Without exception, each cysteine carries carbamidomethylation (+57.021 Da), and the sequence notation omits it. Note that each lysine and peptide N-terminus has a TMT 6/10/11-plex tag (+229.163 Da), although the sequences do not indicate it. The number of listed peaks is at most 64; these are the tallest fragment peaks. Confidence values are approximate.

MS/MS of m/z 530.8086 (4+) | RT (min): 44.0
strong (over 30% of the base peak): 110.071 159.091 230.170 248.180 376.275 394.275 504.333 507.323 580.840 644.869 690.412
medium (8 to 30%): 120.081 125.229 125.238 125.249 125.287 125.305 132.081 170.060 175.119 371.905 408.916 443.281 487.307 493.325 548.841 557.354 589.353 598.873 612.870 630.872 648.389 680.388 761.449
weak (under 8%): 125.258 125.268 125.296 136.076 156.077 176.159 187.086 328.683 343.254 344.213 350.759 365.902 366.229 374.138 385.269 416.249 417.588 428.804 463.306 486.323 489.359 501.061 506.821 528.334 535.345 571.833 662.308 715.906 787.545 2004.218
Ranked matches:
- KLSPEM(+15.99)QAAWQK: 0.99
PTMs: oxidation on M6
Error: -0.7 ppm
Bond coverage: 9 of 11
Source protein: Hemoglobin subunit beta-1 (hbb1, P84610)
Neutral mass: 2119.205 Da
Order not shown by the fragments: K1-L2, P4-E5
Assignments: 376.275 -> y1, 504.333 -> y2, 690.412 -> y3, 761.449 -> y4, 350.759 -> b2++, 787.545 -> b3, 394.275 -> b3++, 507.323 -> b5++, 580.840 -> b6++, 644.869 -> b7++, 680.388 -> b8++, 715.906 -> b9++, 486.323 -> y2-H2O, 487.307 -> y2-NH3, 385.269 -> b3-H2O++, 571.833 -> b6-H2O++, 374.138 -> internal-PEM(+15.99), 159.091 -> immonium W, 230.170 -> whole tag

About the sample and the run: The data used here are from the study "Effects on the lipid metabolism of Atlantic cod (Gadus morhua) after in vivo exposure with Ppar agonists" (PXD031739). Sample organism: Gadus morhua. Juvenile male Atlantic cod were injected with the Ppar agonists WY-14,643 or GW501516 at low and high dose, or with solvent control. Liver proteomics with TMT 10-plex labelling was used to study effects on lipid metabolism. The sample: material: liver. Cleavage enzyme: trypsin. Setup: Q Exactive, HCD.